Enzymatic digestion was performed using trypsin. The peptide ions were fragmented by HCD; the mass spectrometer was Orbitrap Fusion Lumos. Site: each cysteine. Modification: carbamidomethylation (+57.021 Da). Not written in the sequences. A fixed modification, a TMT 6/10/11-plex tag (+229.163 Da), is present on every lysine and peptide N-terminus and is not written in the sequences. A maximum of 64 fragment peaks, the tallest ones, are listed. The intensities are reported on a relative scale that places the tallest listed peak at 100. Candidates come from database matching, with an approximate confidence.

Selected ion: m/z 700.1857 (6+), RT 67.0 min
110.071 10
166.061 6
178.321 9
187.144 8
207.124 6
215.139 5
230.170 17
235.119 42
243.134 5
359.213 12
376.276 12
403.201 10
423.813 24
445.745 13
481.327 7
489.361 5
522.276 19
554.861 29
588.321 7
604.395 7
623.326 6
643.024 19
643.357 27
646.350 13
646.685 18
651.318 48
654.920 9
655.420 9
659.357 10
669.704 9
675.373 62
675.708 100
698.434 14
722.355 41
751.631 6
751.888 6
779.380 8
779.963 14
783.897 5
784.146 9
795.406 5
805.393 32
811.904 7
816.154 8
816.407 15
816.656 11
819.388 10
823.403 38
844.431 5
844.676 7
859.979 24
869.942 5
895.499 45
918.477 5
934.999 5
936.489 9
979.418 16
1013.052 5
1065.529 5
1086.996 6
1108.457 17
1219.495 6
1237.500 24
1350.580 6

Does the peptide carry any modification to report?
The answer is no.

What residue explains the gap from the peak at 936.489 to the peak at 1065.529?
The match is glutamate (E): gap 129.040, residue mass 129.043.

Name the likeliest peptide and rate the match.
EYEATLEECCAKDDPHACYSTVFDKLK
Probability: 99%

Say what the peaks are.
y1+ (376.28), y2+ (489.36), y3++ (423.81), y4++ (481.33), y5++ (554.86), y6++ (604.40), y7++ (654.92), y8++ (698.43), y9++ (779.96), y10++ (859.98), y11++ (895.50), y12+++ (643.02), y13+++ (675.37), b1+ (359.21), b2+ (522.28), b3+ (651.32), b4+ (722.36), b5+ (823.40), b6+ (936.49), b7+ (1065.53), b14++ (1087.00), b5-H2O+ (805.39), b6-H2O+ (918.48), a3+ (623.33), a5+ (795.41), TL-CO internal (187.14), PH-CO internal (207.12), TL internal (215.14), PH internal (235.12), LE internal (243.13), KDD internal (588.32), AKDD internal (659.36), Imm-H (110.07), tag ion (230.17), y12+++ iso1 (643.36), y7++ iso1 (655.42), y13+++ iso1 (675.71)

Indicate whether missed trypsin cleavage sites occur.
The count is 2, after K12 and K25.

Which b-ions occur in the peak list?
b1, b2, b3, b4, b5, b6, b7 and b14.

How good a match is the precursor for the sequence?
From the calculated m/z, 700.1860, an error of -0.4 ppm follows.

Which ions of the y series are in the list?
y1, y2, y3, y4, y5, y6, y7, y8, y9, y10, y11, y12 and y13.